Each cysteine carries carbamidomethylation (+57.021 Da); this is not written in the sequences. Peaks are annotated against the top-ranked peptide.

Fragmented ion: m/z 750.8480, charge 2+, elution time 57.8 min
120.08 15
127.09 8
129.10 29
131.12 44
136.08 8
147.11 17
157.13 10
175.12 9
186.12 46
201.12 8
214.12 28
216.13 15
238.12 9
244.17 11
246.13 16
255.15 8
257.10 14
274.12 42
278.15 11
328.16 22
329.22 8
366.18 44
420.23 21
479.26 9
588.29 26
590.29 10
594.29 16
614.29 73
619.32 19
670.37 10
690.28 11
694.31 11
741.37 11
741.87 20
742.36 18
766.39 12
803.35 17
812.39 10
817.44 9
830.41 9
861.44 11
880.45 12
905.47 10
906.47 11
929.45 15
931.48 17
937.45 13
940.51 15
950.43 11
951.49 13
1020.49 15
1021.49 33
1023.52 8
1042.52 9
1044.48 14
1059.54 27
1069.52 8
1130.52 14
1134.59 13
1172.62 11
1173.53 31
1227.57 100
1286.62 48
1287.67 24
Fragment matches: 147.11 [y_1 +K] | 278.15 [y_2 +M] | 830.41 [y_6] | 1130.52 [y_9 +GDQ] | 1227.57 [y_10 +P] | 614.29 [y_10^2] | 694.31 [y_11^2 +C] | 274.12 [b_2 +LC] | 129.10 [y_1-18] | 812.39 [y_6-18] | 246.13 [a_2] | 120.08 [immonium F] | 136.08 [immonium Y]
Ranked matches:
1. LCPGDQYEIFMK 99%
Mods: only the fixed ones | Chemical formula: C67H101N15O20S2 | Calculated monoisotopic mass: 1499.6789 Da | Mass error: +1.7 ppm | Intensity explained: 29% | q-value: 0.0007 | Taxon: Homo sapiens | Neutral mass: 1499.681 Da
Apparently also in the isolation window: NVNIQNFHISWK (2+), giving 214.12 [b_2] | 328.16 [b_3] | 420.23 [y_3] | 670.37 [y_5] | 817.44 [y_6] | 931.48 [y_7] | 1059.54 [y_8] | 1172.62 [y_9]

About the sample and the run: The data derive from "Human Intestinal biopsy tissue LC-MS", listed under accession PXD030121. The specimen is from Homo sapiens. Sample details: material: colon biopsy tissue; clinical group: severe ulcerative colitis; treatment: none (no infliximab history). Peptides were generated by digestion with trypsin. The peptide ions were fragmented by HCD; the mass spectrometer was Orbitrap Exploris 480.